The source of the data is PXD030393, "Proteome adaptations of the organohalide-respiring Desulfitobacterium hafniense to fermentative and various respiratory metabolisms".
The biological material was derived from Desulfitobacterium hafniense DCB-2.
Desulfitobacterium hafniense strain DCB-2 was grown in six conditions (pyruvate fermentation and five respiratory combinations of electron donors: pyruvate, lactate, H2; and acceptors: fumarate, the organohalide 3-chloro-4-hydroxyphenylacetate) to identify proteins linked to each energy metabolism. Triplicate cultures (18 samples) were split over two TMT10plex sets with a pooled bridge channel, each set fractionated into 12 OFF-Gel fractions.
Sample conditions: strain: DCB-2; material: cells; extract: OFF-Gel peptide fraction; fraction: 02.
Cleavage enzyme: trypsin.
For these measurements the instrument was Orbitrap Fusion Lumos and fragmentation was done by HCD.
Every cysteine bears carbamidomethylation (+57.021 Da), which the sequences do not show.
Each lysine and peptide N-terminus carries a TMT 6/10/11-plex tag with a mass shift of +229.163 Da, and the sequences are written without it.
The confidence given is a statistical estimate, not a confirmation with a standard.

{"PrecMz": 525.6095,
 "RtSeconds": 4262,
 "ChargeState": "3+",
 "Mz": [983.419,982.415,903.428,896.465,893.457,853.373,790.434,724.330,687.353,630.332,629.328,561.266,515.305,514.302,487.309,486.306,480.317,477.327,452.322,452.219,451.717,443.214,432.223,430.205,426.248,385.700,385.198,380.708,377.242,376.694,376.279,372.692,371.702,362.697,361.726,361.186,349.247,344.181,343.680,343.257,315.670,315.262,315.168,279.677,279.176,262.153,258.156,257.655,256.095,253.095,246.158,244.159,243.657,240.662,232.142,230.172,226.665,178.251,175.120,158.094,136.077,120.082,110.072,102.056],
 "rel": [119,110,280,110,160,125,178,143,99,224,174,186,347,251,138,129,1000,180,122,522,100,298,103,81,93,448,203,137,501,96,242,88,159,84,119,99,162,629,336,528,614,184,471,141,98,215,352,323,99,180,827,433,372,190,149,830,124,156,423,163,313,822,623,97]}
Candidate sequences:
- IHIEEYEADAR [0.99]
Monoisotopic mass: 1573.7939 Da
Precursor mass error: +8.1 ppm
Share of listed intensity explained: 37%
Bonds covered: 10 of 10
Taxon: Desulfitobacterium hafniense
Measured neutral mass: 1573.807 Da
Order taken from the database: none
Fragment assignments: 102.056 imm. E, 110.072 imm. H, 136.077 imm. Y, 158.094 y1-NH3, 175.120 y1, 230.172 cleaved tag, 240.662 b2^2, 246.158 y2, 315.262 a1, 343.257 b1, 361.186 y3, 361.726 b4^2, 426.248 b5^2, 432.223 y4, 452.322 a2, 480.317 b2, 561.266 y5, 724.330 y6, 853.373 y7, 982.415 y8, 983.419 y8 iso1